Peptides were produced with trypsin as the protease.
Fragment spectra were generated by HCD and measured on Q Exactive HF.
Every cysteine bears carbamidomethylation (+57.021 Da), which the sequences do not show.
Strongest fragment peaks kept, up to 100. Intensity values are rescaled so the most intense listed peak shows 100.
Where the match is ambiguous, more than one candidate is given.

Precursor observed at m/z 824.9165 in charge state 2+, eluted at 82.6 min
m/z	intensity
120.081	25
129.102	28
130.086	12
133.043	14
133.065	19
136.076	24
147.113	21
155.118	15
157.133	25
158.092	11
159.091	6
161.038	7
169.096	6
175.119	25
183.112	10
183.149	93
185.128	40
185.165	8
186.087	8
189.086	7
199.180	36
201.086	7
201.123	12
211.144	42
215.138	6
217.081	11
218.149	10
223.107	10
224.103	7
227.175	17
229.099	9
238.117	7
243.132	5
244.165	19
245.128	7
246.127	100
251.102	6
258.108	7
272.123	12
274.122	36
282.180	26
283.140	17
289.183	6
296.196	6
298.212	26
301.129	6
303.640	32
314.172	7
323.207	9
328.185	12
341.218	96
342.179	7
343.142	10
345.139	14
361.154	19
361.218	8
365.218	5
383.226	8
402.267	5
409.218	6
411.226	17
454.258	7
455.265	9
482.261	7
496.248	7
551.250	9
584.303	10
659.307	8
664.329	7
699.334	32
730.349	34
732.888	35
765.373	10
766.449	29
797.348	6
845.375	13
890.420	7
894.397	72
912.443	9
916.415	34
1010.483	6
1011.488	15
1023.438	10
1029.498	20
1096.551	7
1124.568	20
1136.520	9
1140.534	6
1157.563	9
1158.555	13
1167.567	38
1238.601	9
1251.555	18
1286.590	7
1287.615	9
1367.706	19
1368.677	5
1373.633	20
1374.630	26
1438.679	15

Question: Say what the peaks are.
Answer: 120.081 immonium F; 129.102 y1-H2O; 130.086 y1-NH3; 147.113 y1; 183.149 a2; 211.144 b2; 282.180 b3; 383.226 a4; 411.226 b4; 482.261 b5; 551.250 y5; 664.329 y6; 765.373 y7; 912.443 y8; 1167.567 y11; 1238.601 y12; 1438.679 y14

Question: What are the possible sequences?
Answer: PIAEAPSAFTLGSEMK (0.99)

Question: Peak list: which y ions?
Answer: y1, y5, y6, y7, y8, y11, y12 and y14.

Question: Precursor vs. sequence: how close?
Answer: m/z (calc) = 824.9162; error = +0.4 ppm.